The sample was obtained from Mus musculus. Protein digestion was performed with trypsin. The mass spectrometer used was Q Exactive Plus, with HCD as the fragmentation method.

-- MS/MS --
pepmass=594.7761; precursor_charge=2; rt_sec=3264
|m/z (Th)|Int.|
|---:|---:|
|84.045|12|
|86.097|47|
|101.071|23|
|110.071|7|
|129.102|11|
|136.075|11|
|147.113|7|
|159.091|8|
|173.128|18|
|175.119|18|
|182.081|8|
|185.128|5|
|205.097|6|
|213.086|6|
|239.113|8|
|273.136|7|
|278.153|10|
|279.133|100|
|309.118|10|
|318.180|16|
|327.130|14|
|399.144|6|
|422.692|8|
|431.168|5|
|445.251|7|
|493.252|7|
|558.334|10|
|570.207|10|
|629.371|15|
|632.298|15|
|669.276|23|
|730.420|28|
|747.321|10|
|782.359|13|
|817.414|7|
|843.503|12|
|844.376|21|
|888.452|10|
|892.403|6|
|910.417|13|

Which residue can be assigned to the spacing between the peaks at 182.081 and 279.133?
Spacing 97.052 -> proline (P), residue mass 97.053.

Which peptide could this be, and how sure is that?
* THC(cam)GNVLQPY 99%

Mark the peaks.
immonium Q-NH3	84.045
immonium L/I	86.097
immonium Q	101.071
immonium H	110.071
immonium Y	136.075
y1	182.081
b2	239.113
y2	279.133
b3	399.144
internal C(cam)GNV	431.168
b5	570.207
b6	669.276
b7	782.359
b8-H2O	892.403
b8	910.417